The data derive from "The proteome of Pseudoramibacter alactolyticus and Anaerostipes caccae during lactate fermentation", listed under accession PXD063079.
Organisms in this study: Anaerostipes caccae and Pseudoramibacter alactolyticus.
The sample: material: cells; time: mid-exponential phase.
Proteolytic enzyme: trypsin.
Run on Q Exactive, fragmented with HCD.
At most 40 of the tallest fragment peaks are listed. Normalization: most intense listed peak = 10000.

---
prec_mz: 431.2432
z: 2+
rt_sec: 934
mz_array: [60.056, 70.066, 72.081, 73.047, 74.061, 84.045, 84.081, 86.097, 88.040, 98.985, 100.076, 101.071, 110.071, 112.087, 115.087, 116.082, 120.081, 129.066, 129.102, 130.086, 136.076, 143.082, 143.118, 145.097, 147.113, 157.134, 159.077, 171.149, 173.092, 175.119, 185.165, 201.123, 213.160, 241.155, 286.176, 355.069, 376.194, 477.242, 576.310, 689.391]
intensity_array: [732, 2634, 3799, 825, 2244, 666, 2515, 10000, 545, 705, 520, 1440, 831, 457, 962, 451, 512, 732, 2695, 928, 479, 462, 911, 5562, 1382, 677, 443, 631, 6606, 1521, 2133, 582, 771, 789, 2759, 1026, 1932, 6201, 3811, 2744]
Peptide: TALVTGGSR (very high)
Modifications: none; Molecular formula: C35H64N12O13; Theoretical neutral mass: 860.4716 Da; Intensity explained: 68%; Bonds covered: 5 of 8; Organism: Pseudoramibacter alactolyticus; Order not fixed by the main ion series: T1-A2, G6-S8
Matched peaks: 72.081 imm(V), 74.061 a1, 86.097 imm(L/I), 112.087 imm(R-17), 145.097 a2, 159.077 int. TG, 173.092 b2, 175.119 y1, 185.165 int. LV-28, 201.123 int. VT, 213.160 int. LV, 286.176 b3, 376.194 y4, 477.242 y5, 576.310 y6, 689.391 y7